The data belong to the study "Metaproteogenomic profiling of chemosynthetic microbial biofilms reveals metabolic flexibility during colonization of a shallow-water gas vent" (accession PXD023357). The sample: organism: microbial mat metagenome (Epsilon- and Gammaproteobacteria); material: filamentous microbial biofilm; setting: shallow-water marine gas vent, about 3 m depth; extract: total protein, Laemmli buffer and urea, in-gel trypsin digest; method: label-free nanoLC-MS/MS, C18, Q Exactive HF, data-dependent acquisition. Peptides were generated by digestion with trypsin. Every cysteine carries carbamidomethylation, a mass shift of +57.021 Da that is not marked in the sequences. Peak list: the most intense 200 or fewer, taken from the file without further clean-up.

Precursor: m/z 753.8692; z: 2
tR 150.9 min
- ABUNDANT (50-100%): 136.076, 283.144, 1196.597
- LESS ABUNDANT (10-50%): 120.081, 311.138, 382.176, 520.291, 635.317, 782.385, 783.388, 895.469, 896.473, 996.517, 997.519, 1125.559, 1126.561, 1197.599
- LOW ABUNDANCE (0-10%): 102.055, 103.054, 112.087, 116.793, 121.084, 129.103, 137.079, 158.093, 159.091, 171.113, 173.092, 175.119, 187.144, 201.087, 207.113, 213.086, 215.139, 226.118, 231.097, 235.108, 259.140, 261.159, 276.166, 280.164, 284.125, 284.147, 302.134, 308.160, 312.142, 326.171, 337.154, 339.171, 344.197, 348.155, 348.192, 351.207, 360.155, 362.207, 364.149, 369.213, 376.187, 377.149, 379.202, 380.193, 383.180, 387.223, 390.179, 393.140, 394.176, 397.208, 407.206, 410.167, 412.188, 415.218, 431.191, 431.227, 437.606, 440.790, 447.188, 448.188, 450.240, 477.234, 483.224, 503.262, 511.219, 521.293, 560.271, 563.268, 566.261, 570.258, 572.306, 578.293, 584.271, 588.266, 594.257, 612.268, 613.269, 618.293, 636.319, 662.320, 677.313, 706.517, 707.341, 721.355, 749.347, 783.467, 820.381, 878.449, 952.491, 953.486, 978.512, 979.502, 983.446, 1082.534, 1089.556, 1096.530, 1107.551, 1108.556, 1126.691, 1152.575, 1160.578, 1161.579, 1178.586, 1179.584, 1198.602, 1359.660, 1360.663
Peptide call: FYAETLFDLMTR
How sure: 99%
PTMs: none
Calculated monoisotopic mass: 1505.7225 Da
Explained intensity: 94%
Peak assignments: imm. E = 102.06; imm. R-NH3 = 112.09; imm. F = 120.08; imm. F M+1 = 121.08; imm. Y = 136.08; imm. Y M+1 = 137.08; y1-NH3 = 158.09; internal AE-CO = 173.09; y1 = 175.12; internal TL-CO = 187.14; internal AE = 201.09; internal YA-CO = 207.11; internal ET-H2O = 213.09; internal TL = 215.14; internal ET = 231.10; internal YA = 235.11; y2-NH3 = 259.14; internal LF = 261.16; y2 = 276.17; a2 = 283.14; internal AET-H2O = 284.13; a2 M+1 = 284.15; internal AET = 302.13; b2 = 311.14; b2 M+1 = 312.14; internal TLF-H2O = 344.20; internal TLF = 362.21; internal YAE = 364.15; internal LFD = 376.19; b3 = 382.18; b3 M+1 = 383.18; y3-NH3 = 390.18; y3 = 407.21; internal AETL = 415.22; internal TLFD = 477.23; a4 = 483.22; y4-NH3 = 503.26; b4 = 511.22; y4 = 520.29; y4 M+1 = 521.29; a5 = 584.27; b5-H2O = 594.26; b5 = 612.27; b5 M+1 = 613.27; y5-NH3 = 618.29; y5 = 635.32; y5 M+1 = 636.32; b6-H2O = 707.34; y6 = 782.39; y6 M+1 = 783.39; y7-NH3 = 878.45; y7 = 895.47; y7 M+1 = 896.47; y8-H2O = 978.51; y8 = 996.52; y8 M+1 = 997.52; y9-H2O = 1107.55; y9-H2O M+1 = 1108.56; y9 = 1125.56; y9 M+1 = 1126.56; y10-H2O = 1178.59; y10-H2O M+1 = 1179.58; y10 = 1196.60; y10 M+1 = 1197.60; y10 M+2 = 1198.60; y11 = 1359.66; y11 M+1 = 1360.66